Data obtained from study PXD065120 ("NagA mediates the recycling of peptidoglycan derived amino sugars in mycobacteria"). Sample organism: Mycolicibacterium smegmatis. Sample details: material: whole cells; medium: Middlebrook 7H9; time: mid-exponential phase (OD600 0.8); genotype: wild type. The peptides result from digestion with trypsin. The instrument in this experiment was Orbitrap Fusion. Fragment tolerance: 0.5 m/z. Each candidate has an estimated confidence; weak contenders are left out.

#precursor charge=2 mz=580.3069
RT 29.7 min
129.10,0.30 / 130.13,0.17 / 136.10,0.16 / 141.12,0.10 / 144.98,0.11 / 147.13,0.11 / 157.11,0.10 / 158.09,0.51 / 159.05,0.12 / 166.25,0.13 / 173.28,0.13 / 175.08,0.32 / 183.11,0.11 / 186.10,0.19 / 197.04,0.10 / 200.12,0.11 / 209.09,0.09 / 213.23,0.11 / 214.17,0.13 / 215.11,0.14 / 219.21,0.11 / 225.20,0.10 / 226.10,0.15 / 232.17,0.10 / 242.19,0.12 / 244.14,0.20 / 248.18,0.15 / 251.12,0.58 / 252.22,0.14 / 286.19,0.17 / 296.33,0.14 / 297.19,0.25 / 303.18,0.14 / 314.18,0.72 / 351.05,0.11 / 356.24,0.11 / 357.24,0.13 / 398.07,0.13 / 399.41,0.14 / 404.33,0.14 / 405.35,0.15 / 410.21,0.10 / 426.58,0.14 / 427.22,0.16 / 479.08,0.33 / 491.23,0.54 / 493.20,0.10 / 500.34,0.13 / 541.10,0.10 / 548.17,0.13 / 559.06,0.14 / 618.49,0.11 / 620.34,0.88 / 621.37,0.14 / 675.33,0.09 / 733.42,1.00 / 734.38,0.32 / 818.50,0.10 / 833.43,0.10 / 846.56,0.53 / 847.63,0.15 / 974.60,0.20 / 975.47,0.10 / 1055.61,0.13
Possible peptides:
1. NAQLIESTAGR	high
Molecular formula: C47H82N16O18
Monoisotopic mass: 1158.5993 Da
Error: -0.0 ppm
Intensity explained: 54%
Backbone bonds with an ion: 9 of 10
Residues the ladder does not order: N1-A2
Matched peaks:
y1-H2O	157.11
a2	158.09
y1	175.08
b2	186.10
y2-H2O	214.17
y2-NH3	215.11
y2	232.17
a3 or y3-NH3	286.19
b3-NH3	297.19
y3	303.18
b3	314.18
y4	404.33
b4-NH3	410.21
b4	427.22
y5	491.23
y6	620.34
y6 13C	621.37
y7	733.42
y7 13C	734.38
y8	846.56
y8 13C	847.63
y9	974.60
y9 13C	975.47